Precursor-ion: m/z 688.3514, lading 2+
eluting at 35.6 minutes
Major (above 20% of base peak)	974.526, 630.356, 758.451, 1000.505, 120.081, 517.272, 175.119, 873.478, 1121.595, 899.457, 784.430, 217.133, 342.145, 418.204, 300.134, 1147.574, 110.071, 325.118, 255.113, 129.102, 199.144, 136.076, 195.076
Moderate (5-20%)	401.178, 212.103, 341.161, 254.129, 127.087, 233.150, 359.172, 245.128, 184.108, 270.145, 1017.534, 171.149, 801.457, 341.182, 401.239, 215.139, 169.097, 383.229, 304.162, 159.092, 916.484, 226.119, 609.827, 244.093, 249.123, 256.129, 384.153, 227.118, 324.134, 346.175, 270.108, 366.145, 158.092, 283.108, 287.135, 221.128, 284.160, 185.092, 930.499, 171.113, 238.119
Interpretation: NPFTDK(+43.01)LVNER, 0.75; (+43.01)-NPFTDKLVNER, 0.10; something else, 0.15
Positional isomers that this scan does not fully resolve.
Observed mass: 1374.688 Da
Peak identities for the leading candidate: 120.081 [immonium F], 158.092 [y1-NH3], 175.119 [y1], 184.108 [a2], 195.076 [b2-NH3], 212.103 [b2], 217.133 [internal PF-CO], 221.128 [internal FT-CO], 244.093 [internal NE], 245.128 [internal PF], 249.123 [internal FT], 287.135 [y2-NH3], 304.162 [y2], 341.161 [b3-H2O], 342.145 [b3-NH3], 346.175 [internal PFT], 359.172 [b3], 401.178 [y3-NH3], 418.204 [y3], 517.272 [y4], 630.356 [y5], 784.430 [y6-NH3], 801.457 [y6], 899.457 [y7-NH3], 916.484 [y7], 1000.505 [y8-NH3], 1017.534 [y8], 1147.574 [y9-NH3]

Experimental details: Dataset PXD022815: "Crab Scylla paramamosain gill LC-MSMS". The sample material stems from Scylla paramamosain. Protease: trypsin. Recorded with HCD fragmentation (instrument: Orbitrap Fusion Lumos).